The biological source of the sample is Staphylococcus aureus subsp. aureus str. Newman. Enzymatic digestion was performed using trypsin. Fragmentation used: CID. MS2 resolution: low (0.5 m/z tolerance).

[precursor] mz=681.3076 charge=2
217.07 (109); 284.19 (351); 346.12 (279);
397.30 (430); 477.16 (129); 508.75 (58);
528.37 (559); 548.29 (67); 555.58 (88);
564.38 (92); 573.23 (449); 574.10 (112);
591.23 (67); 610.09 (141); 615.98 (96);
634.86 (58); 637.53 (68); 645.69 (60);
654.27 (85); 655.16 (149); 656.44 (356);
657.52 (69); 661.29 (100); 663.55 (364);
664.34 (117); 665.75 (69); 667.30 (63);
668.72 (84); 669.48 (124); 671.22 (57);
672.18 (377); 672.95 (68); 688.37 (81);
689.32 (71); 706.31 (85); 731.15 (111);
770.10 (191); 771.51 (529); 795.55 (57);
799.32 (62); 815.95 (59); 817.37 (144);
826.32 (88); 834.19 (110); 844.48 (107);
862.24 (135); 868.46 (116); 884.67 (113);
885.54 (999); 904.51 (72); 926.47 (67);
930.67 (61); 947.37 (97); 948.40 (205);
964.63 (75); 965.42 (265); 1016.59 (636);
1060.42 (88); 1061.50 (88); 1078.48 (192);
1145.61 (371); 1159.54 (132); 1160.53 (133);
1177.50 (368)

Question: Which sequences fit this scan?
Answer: {"SEEMNDQMLVR(+10)": "99%"}

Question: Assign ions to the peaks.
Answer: {"217.07": "b2+", "284.19": "y2+", "346.12": "b3+", "397.30": "y3+", "477.16": "b4+", "508.75": "y8++", "528.37": "y4+", "573.23": "b5-H2O+ or y9++", "591.23": "b5+", "656.44": "y5+", "657.52": "y5+ M+1", "672.18": "prec-H2O++", "688.37": "b6-H2O+", "706.31": "b6+", "771.51": "y6+", "817.37": "b7-NH3+", "868.46": "y7-NH3+", "885.54": "y7+", "947.37": "b8-H2O+", "948.40": "b8-NH3+", "965.42": "b8+", "1016.59": "y8+", "1060.42": "b9-H2O+", "1061.50": "b9-NH3+", "1078.48": "b9+", "1145.61": "y9+", "1159.54": "b10-H2O+", "1160.53": "b10-NH3+", "1177.50": "b10+"}

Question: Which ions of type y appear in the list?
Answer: y2, y3, y4, y5, y6, y7, y8 and y9.

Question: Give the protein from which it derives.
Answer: Lysine--tRNA ligase (lysS, Q53638), residues 2 to 12; it is shared, with other genes numbering 2.

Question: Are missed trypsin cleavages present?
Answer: No missed cleavages.